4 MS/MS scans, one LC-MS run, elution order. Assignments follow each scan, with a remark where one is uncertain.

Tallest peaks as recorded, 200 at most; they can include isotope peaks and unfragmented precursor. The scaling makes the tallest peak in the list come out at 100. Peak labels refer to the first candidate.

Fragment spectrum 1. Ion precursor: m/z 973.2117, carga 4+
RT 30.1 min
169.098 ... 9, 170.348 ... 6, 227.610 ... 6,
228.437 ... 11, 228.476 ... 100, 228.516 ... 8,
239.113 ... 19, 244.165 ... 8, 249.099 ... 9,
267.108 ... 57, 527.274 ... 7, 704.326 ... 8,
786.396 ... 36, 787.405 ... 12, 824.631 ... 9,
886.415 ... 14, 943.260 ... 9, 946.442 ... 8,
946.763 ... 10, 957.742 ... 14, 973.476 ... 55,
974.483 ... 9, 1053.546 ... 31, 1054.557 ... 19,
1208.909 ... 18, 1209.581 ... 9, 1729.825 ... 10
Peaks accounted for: 244.165 is y_2 +PK | 786.396 is y_8 | 1053.546 is y_11 +PAV | 527.274 is y_11^2 | 1729.825 is y_19 | 267.108 is b_2 +HE | 704.326 is b_13^2 | 946.442 is b_29^3 | 249.099 is b_2-18 | 239.113 is a_2 | 169.098 is internal-PA | 787.405 is y_8 isotope | 1054.557 is y_11 isotope
Ranking:
* HEPVQPSAHHSAEPAEAGKAETSEGSGSAPAVPEASASPK	tentative

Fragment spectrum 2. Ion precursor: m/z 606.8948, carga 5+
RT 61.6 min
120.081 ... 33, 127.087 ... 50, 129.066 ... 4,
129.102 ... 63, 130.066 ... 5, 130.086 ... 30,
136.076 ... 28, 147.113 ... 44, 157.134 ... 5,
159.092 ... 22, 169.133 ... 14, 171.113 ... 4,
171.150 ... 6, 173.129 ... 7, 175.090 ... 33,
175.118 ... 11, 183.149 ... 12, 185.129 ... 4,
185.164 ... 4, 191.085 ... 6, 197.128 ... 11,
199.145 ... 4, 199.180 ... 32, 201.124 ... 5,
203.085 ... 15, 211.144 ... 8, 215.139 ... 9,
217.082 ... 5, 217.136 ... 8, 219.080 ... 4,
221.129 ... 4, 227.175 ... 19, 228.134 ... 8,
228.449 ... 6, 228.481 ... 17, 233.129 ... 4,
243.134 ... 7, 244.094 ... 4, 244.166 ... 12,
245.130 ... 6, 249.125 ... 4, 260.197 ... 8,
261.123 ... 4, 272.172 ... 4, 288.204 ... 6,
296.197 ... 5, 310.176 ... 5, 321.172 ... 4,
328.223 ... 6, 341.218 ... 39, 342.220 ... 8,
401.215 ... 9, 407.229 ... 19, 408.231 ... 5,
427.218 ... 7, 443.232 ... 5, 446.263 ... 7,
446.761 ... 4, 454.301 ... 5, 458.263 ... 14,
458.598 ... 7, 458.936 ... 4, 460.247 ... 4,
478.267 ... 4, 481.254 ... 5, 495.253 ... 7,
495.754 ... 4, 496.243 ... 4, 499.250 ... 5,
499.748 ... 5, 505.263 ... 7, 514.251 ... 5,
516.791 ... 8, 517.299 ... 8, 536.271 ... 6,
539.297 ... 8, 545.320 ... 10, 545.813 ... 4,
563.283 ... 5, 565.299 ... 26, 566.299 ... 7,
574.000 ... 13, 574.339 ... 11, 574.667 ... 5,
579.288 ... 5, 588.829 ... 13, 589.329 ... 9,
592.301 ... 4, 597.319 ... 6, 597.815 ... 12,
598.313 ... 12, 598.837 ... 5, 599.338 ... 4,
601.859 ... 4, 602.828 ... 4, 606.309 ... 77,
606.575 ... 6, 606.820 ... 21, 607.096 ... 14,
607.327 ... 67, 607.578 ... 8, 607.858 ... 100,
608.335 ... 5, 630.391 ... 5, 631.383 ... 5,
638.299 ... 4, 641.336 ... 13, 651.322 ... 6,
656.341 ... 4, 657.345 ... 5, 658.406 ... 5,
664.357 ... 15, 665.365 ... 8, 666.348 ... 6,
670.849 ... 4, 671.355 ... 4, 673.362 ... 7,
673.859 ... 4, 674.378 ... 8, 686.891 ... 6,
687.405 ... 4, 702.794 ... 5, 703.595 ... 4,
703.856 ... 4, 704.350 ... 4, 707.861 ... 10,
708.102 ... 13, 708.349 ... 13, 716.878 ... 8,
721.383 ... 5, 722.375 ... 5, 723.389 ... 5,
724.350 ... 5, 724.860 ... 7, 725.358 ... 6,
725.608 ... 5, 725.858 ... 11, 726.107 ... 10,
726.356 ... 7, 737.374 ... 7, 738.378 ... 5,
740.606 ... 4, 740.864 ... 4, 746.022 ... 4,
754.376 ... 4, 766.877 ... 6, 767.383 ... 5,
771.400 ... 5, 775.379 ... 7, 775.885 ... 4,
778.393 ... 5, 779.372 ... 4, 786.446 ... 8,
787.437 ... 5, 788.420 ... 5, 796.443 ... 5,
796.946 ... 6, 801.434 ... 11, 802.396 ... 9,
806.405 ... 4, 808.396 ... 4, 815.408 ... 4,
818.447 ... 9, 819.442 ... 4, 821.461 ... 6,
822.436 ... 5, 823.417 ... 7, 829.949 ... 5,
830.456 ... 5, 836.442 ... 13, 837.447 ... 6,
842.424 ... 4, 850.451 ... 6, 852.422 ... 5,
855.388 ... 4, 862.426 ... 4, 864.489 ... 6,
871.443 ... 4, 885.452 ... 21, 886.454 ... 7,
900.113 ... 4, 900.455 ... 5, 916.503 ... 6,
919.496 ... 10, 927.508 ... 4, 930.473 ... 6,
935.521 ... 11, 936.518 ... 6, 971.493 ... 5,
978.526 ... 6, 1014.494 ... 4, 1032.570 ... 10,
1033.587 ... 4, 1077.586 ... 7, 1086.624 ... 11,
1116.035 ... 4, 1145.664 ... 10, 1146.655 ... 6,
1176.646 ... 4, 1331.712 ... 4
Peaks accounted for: 147.113 is y_1 +K | 310.176 is y_2 +Y | 407.229 is y_3 +P | 478.267 is y_4 +A | 565.299 is y_5 +S | 664.357 is y_6 +V | 801.434 is y_7 +H | 401.215 is y_7^2 | 930.473 is y_8 +E | 651.322 is y_11^2 +EEL | 724.860 is y_12^2 +F | 775.379 is y_13^2 +T | 563.283 is y_24^5 | 219.080 is b_2 +MS | 129.102 is y_1-18 | 130.086 is y_1-17 | 766.877 is y_13-17^2 | 191.085 is a_2 | 120.081 is imm F | 136.076 is imm Y | 408.231 is y_3 isotope | 566.299 is y_5 isotope | 665.365 is y_6 isotope | 725.358 is y_12^2 isotope | 725.858 is y_12^2 2nd isotope | 726.356 is y_12^2 3rd isotope | 767.383 is y_13-17^2 isotope | 775.885 is y_13^2 isotope
Ranking:
* MSECLLKAM[Oxidation]LNCKTFEELEHVSAPYK	leaning
* M[Oxidation]SECLLKAMLNCKTFEELEHVSAPYK	doubtful
Species: Homo sapiens
Apparently also in the isolation window: IITPLNKDHIPITDSPVVVQQHMLPPK [z=5] - 227.175 is b_2 | 244.166 is y_2 | 328.223 is b_3 | 341.218 is y_3 | 454.301 is y_4 | 1077.586 is y_9 | 1145.664 is b_10

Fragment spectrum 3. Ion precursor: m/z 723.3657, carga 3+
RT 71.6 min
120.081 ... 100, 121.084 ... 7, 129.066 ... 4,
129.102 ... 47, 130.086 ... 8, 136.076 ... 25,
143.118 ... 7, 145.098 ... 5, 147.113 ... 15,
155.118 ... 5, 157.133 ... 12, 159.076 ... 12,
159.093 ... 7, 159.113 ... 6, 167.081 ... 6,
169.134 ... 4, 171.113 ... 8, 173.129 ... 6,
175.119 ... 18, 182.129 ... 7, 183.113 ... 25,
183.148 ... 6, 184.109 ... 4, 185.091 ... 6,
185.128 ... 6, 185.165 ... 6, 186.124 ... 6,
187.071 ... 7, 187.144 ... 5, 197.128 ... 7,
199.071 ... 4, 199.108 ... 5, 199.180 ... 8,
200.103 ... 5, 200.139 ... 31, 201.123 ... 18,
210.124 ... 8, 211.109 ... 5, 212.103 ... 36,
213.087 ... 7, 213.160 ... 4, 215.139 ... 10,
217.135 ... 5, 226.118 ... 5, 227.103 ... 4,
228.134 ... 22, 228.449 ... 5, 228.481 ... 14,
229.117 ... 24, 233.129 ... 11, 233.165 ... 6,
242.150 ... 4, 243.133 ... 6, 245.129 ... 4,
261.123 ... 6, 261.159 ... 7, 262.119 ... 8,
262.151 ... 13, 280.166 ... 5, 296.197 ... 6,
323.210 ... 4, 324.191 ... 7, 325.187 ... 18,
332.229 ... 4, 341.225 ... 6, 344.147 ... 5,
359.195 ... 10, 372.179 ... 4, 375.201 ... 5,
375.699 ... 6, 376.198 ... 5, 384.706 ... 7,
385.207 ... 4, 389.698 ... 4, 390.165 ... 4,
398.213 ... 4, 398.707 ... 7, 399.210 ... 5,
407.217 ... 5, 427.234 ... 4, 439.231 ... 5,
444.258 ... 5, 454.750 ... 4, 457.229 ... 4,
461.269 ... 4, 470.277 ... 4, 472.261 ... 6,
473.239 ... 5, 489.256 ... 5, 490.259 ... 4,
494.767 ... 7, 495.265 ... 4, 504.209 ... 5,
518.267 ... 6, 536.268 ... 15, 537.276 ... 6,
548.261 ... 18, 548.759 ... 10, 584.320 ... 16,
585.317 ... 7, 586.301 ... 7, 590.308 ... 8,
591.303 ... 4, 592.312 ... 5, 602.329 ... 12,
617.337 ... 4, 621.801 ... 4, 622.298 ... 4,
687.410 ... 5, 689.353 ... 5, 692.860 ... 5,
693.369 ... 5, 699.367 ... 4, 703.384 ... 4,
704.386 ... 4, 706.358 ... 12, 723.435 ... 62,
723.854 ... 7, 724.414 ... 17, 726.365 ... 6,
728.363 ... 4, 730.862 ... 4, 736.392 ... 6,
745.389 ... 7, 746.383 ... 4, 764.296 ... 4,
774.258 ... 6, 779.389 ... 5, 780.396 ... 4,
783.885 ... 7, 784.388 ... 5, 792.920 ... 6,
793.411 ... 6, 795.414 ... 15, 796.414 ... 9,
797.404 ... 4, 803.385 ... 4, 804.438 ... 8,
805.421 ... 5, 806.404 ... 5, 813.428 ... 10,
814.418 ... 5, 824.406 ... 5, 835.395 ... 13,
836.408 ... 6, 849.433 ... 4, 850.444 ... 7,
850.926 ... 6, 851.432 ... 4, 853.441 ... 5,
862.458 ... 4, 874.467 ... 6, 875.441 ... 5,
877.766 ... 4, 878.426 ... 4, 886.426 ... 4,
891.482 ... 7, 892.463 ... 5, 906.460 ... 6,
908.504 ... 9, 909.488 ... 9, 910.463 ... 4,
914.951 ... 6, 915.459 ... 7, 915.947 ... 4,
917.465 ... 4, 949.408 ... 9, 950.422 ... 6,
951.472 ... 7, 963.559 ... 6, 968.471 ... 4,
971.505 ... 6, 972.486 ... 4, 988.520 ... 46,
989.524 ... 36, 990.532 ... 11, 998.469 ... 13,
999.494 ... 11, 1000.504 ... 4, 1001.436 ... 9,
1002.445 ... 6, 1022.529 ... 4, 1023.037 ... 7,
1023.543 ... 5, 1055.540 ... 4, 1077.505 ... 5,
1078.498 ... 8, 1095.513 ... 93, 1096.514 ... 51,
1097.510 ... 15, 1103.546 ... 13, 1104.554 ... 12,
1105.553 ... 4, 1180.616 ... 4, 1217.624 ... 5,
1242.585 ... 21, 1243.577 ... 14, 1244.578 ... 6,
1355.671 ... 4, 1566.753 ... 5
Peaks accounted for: 175.119 is y_1 +R | 262.151 is y_2 +S | 689.353 is y_6 | 917.465 is y_8 +LD | 692.860 is y_12^2 | 736.392 is y_13^2 +S | 792.920 is y_14^2 +L | 850.444 is y_15^2 +D | 914.951 is y_16^2 +E | 971.505 is y_17^2 +I | 227.103 is b_2 +EP | 245.129 is y_2-17 | 999.494 is y_9-17 | 906.460 is y_16-17^2 | 199.108 is a_2 | 915.459 is y_16^2 isotope | 1000.504 is y_9-17 isotope
Ranking:
* EPIEDLSPDRVLDLQADSR	fairly confident
Precursor mass error: -0.2 ppm; Backbone bonds with an ion: 10 of 18; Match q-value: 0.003; Species: Homo sapiens; Order taken from the database: E1-P2, P8-V11, L12-D13, L14-D17

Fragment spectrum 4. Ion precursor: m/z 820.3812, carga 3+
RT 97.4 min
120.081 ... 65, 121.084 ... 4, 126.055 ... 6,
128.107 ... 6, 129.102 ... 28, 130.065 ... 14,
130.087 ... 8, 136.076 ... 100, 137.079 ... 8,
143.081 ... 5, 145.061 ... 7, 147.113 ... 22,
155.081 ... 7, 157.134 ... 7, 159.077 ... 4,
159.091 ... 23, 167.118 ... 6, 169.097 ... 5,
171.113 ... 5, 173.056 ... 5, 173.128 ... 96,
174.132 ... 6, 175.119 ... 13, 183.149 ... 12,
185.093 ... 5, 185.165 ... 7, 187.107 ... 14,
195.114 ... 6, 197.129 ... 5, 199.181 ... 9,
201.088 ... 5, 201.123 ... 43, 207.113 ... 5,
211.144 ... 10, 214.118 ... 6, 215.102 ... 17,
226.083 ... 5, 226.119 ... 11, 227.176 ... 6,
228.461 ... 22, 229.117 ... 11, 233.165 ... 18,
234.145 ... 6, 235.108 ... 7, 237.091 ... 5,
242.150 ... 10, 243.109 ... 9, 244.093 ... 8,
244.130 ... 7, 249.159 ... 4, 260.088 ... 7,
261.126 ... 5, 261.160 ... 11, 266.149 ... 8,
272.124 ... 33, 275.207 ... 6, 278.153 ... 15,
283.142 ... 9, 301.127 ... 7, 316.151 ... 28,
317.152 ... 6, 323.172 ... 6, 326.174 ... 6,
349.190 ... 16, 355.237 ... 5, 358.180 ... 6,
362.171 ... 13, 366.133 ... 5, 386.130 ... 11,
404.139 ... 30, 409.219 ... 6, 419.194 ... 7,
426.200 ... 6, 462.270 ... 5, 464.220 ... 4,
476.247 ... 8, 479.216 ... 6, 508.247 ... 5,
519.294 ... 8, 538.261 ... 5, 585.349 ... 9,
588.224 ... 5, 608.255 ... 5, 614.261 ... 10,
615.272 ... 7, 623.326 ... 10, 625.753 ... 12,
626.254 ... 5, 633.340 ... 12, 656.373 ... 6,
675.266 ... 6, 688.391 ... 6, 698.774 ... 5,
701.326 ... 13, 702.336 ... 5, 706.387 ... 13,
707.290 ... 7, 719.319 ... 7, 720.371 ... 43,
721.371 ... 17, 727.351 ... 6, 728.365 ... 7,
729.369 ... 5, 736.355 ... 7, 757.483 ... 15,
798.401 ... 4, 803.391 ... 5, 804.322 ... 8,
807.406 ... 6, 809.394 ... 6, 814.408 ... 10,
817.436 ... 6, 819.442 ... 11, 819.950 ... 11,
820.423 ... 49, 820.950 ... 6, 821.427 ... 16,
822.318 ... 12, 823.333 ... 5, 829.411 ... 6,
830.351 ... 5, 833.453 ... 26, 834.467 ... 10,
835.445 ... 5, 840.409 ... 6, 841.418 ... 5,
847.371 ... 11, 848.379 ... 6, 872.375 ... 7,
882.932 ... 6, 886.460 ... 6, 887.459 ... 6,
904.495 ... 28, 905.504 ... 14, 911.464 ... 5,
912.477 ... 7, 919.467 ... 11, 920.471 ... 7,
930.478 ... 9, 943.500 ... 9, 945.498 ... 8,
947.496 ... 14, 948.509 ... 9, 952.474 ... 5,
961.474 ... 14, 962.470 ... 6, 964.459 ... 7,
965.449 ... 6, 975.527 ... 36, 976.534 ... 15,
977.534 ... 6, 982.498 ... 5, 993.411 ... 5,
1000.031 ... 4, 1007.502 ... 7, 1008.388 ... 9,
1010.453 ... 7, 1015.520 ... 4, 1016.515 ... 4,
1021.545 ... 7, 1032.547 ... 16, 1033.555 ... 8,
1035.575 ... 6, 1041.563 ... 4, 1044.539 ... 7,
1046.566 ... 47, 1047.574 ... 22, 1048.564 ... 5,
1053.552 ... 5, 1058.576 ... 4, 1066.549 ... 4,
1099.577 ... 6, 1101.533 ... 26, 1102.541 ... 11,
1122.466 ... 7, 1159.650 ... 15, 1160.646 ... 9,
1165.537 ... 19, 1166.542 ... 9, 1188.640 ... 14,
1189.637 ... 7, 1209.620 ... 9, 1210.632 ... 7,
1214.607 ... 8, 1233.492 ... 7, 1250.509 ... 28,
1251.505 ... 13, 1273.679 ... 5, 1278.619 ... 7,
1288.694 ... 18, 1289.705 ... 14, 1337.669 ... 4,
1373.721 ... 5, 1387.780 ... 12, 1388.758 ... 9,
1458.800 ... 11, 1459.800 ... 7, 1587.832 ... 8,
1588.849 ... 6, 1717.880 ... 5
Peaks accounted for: 147.113 is y_1 +K | 278.153 is y_2 +M | 349.190 is y_3 +A | 462.270 is y_4 +L | 519.294 is y_5 +G | 633.340 is y_6 +N | 720.371 is y_7 +S | 833.453 is y_8 +L | 904.495 is y_9 +A | 975.527 is y_10 +A | 1046.566 is y_11 +A | 1209.620 is y_12 +Y | 1337.669 is y_13 +Q | 145.061 is b_2 +SG | 404.139 is b_5 +SGD | 588.224 is b_7 +PS | 675.266 is b_8 +S | 822.318 is b_9 +F | 1250.509 is b_12 +WNQ | 129.102 is y_1-18 | 130.087 is y_1-17 | 261.126 is y_2-17 | 386.130 is b_5-18 | 804.322 is b_9-18 | 1233.492 is b_12-17 | 214.118 is internal-AAA | 242.150 is internal-GLA | 260.088 is internal-SGD | 272.124 is internal-PSS | 419.194 is internal-PSSF | 719.319 is internal-PSSFWN | 120.081 is imm F | 136.076 is imm Y | 159.091 is imm W | 121.084 is imm F isotope | 137.079 is imm Y isotope | 721.371 is y_7 isotope | 905.504 is y_9 isotope | 976.534 is y_10 isotope | 977.534 is y_10 2nd isotope | 1047.574 is y_11 isotope | 1210.632 is y_12 isotope | 1251.505 is b_12 isotope
Ranking:
* SGSGDPSSFWNQYAAALSNGLAMK	confident
Precursor mass error: -0.2 ppm; Backbone bonds with an ion: 18 of 23; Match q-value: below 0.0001; Species: Homo sapiens; Order taken from the database: S1-G2, S3-D5, P6-S7, W10-N11
Apparently also in the isolation window: TVDLQDAEEAVELVQYAYFKK [z=3] - 201.123 is b_2 | 275.207 is y_2 | 316.151 is b_3 | 656.373 is y_5 | 819.442 is y_6 | 947.496 is y_7 | 1159.650 is y_9 | 1288.694 is y_10 | 1458.800 is y_12 | 1587.832 is y_13

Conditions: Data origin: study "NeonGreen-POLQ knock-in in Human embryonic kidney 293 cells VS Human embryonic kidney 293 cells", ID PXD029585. Source species: Homo sapiens. Sample conditions: strain: HEK-293T; material: nuclear extract; extract: mNeonGreen-Trap immunoprecipitation. Digestion was done with trypsin. Instrument and fragmentation method: Orbitrap Exploris 480, HCD.